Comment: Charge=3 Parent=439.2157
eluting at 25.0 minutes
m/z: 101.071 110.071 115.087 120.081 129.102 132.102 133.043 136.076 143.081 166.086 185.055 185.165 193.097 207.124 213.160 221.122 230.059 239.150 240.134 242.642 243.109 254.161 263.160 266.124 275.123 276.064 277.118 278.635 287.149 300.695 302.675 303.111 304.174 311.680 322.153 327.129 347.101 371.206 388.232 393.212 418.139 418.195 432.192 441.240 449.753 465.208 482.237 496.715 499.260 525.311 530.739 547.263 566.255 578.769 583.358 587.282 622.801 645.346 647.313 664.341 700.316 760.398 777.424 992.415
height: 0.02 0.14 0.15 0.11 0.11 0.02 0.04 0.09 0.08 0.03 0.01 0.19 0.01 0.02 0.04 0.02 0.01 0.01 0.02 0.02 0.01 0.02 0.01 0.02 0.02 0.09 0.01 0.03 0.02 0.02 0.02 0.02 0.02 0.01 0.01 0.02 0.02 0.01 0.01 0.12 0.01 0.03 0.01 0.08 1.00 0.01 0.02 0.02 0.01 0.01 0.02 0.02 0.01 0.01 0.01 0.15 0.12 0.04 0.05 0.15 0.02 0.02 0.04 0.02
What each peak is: 110.07 is H immonium, 115.09 is a2, 132.10 is y1, 133.04 is C(cam) immonium, 136.08 is Y immonium, 143.08 is b2, 254.16 is int PR, 276.06 is int C(cam)D, 303.11 is b3, 347.10 is int AC(cam)D, 418.14 is b4, 441.24 is y7-NH3++, 449.75 is y7++, 578.77 is y9-NH3++, 587.28 is y9++, 622.80 is y10++, 645.35 is y5
Sequence: AAC(cam)DPRHGRYL
Assignment confidence: almost certain
Modifications: carbamidomethylation on C3; Theoretical neutral mass: 1314.6251 Da; Precursor error: +0.1 ppm; Intensity explained: 59%; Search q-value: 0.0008; Observed mass: 1314.625 Da; Peptide ends: one end was not made by the enzyme; Residues the ladder does not order: P5-R6, H7-Y10

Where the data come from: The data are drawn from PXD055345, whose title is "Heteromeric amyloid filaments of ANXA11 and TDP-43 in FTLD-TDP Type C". The biological material was derived from Homo sapiens. The sample: material: prefrontal cortex, sarkosyl-insoluble filament extract; clinical group: FTLD-TDP type C; extract: sarkosyl-insoluble, chymotrypsin digest; fraction: 4. Peptides were produced with chymotrypsin as the protease. Spectra from Q Exactive Plus, fragmentation method HCD.